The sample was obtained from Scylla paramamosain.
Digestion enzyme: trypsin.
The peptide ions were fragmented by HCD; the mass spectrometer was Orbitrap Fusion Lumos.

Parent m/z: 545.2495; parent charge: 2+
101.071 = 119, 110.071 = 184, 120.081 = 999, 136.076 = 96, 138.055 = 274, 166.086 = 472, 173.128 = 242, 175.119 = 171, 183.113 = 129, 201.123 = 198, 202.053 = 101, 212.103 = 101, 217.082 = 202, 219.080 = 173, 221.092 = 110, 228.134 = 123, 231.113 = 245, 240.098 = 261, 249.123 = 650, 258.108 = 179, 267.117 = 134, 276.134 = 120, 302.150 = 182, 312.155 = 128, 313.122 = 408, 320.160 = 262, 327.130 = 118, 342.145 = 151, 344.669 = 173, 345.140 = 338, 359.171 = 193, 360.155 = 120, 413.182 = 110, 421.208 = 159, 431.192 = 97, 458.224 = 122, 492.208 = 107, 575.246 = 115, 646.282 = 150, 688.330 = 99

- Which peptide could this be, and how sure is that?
  ISEQFTAM[Oxidation]F
Probability: 0.99

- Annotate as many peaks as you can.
  imm(Q) 101.071
imm(F) 120.081
y1 166.086
a2 173.128
b2-18 183.113
b2 201.123
y2-64 249.123
b3-18 312.155
y2 313.122
y3-64 320.160
SEQ-18 internal 327.130
SEQ internal 345.140
y4-64 421.208
b4 458.224
SEQF internal 492.208
b6-18 688.330

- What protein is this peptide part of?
  Uncharacterized protein (O3P69_011228, A0AAW0STK5), residues 686 to 694; it is shared, with other genes numbering 6.

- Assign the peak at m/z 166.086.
  m/z 166.086 = y1; the last residue (F), charge 1+.